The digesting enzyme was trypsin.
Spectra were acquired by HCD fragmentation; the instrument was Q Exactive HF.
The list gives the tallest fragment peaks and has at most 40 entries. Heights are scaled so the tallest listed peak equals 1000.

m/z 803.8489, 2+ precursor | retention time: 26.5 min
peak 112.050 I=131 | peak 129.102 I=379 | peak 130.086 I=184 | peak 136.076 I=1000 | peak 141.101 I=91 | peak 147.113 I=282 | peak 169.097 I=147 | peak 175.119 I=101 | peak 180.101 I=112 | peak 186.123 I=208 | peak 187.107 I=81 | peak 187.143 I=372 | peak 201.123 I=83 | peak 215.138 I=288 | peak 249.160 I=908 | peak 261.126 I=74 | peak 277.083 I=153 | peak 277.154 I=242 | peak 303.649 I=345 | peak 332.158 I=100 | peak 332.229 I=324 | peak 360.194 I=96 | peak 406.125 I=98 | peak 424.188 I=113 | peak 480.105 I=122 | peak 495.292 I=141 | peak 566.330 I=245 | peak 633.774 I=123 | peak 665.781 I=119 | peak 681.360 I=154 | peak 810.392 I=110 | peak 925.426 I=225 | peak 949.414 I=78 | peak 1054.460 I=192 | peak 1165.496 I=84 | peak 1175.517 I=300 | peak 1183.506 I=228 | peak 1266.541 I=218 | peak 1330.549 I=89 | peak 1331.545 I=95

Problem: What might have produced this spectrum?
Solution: YLM(ox)EEDEDAYK(cam)K (90%)

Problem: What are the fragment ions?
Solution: 129.102 = y1-H2O; 130.086 = y1-NH3; 136.076 = immonium Y; 147.113 = y1; 249.160 = a2; 261.126 = int. LM(ox); 277.083 = int. M(ox)E; 277.154 = b2; 332.229 = y2; 360.194 = b3-CH4SO; 406.125 = int. M(ox)EE; 424.188 = b3; 495.292 = y3; 566.330 = y4; 633.774 = y10-CH4SO^2+; 665.781 = y10^2+; 681.360 = y5; 810.392 = y6; 925.426 = y7; 1054.460 = y8; 1165.496 = y9-H2O; 1183.506 = y9; 1266.541 = y10-CH4SO; 1330.549 = y10; 1331.545 = y10 iso1